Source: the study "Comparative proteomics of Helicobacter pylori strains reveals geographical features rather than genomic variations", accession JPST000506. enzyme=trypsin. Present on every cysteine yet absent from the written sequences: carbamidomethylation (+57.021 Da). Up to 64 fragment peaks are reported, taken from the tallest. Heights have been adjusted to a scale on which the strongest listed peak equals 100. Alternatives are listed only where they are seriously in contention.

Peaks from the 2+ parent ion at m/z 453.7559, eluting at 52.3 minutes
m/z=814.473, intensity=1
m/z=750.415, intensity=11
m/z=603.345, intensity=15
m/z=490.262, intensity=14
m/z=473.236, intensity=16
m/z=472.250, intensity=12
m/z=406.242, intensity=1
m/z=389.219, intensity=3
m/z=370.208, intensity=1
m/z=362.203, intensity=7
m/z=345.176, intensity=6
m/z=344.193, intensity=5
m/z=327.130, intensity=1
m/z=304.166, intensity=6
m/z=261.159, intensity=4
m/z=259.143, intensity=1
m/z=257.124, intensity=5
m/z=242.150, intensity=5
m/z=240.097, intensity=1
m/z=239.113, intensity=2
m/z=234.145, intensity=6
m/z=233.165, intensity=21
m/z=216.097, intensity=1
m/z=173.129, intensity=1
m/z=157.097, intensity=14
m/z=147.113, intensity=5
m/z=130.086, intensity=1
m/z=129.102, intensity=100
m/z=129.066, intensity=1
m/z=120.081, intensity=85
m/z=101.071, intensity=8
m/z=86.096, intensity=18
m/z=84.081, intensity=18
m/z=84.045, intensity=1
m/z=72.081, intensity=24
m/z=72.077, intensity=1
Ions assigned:
147.113  y1 +K
234.145  y2 +S
362.203  y3 +Q
490.262  y4 +Q
603.345  y5 +L
750.415  y6 +F
157.097  b2 +GV
304.166  b3 +F
130.086  y1-NH3
344.193  y3-H2O
345.176  y3-NH3
472.250  y4-H2O
473.236  y4-NH3
129.102  a2
216.097  internal QS
233.165  internal FL-CO
242.150  internal LQ
257.124  internal QQ
261.159  internal FL
370.208  internal LQQ
389.219  internal FLQ
72.081  V immonium
84.045  Q-NH3 immonium
84.081  K-NH3 immonium
86.096  L/I immonium
101.071  Q immonium
120.081  F immonium
Ranking:
1. GVFLQQSK | confident, 99%
Elemental formula: C41H67N11O12 | Precursor error: +0.2 ppm | Share of listed intensity explained: 97% | Backbone bonds with an ion: 6 of 7 | Residues the ladder does not order: G1-V2